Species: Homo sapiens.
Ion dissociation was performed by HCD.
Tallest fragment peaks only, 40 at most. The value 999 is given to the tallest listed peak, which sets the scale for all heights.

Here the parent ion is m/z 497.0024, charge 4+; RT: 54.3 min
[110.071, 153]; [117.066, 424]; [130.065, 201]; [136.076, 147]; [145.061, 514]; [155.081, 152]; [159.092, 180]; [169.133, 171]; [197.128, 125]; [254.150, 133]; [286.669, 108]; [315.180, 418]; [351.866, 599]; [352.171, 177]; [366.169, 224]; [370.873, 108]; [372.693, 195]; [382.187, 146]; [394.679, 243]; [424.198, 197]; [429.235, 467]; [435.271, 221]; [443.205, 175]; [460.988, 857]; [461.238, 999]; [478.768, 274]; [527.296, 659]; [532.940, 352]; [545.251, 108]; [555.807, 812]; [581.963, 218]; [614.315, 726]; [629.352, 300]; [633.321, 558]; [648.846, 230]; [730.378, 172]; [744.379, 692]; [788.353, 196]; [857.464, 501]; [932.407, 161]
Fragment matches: {"immonium H": 110.071, "a2": 117.066, "immonium Y": 136.076, "b2": 145.061, "internal GP": 155.081, "immonium W": 159.092, "internal PV-CO": 169.133, "internal PV": 197.128, "internal GPV": 254.150, "y4^2+": 286.669, "y5^2+": 315.180, "y9^3+": 351.866, "y10^3+": 370.873, "y6^2+": 372.693, "internal PFH": 382.187, "y7^2+": 429.235, "y3": 435.271, "y15^4+": 460.988, "y15^4+ isotope": 461.238, "y8^2+": 478.768, "y9^2+": 527.296, "y13^3+": 532.940, "internal PFHY": 545.251, "y10^2+": 555.807, "y14^3+": 581.963, "y15^3+": 614.315, "y5": 629.352, "y16^3+": 633.321, "y11^2+": 648.846, "y12^2+": 730.378, "y6": 744.379, "internal PFHYWG": 788.353, "y7": 857.464, "b8": 932.407}
Top hit: SGPFHYWGPVIDGHFLR [99%]
Modifications: none | Theoretical neutral mass: 1983.9744 Da | Precursor error: +3.1 ppm | Intensity explained: 91% | Cleavages seen: 14 of 16 | Protein: Thyroglobulin (TG, P01266) | Location: 2473-2489 | Organism: Homo sapiens | Precursor neutral mass: 1983.980 Da